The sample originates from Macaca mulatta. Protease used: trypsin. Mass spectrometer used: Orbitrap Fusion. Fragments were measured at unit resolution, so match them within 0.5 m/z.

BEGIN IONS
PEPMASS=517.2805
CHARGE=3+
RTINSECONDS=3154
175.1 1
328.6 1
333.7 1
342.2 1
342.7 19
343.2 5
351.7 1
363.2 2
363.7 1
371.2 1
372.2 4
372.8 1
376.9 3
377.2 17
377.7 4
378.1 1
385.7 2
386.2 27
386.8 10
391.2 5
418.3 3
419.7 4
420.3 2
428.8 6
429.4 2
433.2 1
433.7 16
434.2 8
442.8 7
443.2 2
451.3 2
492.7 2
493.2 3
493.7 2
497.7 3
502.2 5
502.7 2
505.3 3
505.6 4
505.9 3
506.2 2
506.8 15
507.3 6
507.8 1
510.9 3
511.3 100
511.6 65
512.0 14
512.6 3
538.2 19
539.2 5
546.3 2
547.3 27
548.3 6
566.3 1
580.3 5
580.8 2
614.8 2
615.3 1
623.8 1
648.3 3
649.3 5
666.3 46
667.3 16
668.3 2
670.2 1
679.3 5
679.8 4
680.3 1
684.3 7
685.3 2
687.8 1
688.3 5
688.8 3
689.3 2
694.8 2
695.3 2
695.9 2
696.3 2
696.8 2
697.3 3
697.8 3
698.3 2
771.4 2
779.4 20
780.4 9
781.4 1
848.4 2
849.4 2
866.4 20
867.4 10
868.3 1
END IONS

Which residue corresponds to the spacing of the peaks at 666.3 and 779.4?
The gap comes to 113.1. The residue that fits is leucine or isoleucine (L/I), residue mass 113.1.

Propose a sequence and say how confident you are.
[TMTpro]-LEHSIQFSER
Match confidence: confident
Close rivals: nothing close

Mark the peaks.
m/z 511.3: prec-H2O+++
m/z 666.3: y_5+
m/z 386.2: b_4++
m/z 547.3: b_2+
m/z 866.4: y_7+
m/z 779.4: y_6+
m/z 342.7: b_3++
m/z 538.2: y_4+
m/z 377.2: b_4-H2O++
m/z 667.3: y_5+ iso1
m/z 433.7: y_7++ or b_5-H2O++
m/z 506.8: b_6++
m/z 867.4: y_7+ iso1
m/z 780.4: y_6+ iso1
m/z 684.3: b_3+
m/z 442.8: b_5++
m/z 548.3: b_2+ iso1
m/z 502.2: y_8++
m/z 580.3: b_7++
m/z 391.2: y_3+
m/z 649.3: y_5-NH3+
m/z 539.2: y_4+ iso1
m/z 648.3: y_5-H2O+
m/z 418.3: b_1+
m/z 685.3: b_3+ iso1

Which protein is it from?
Serine protease 22 (PRSS22, A0A1D5R5A4), residues 253 to 262; it is shared, with other genes numbering 1.

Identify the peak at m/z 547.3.
m/z 547.3 corresponds to b_2+, i.e. the first 2 residues (LE), charge 1+.

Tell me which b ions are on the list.
b1, b2, b3, b4, b5, b6 and b7.

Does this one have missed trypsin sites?
No missed cleavages.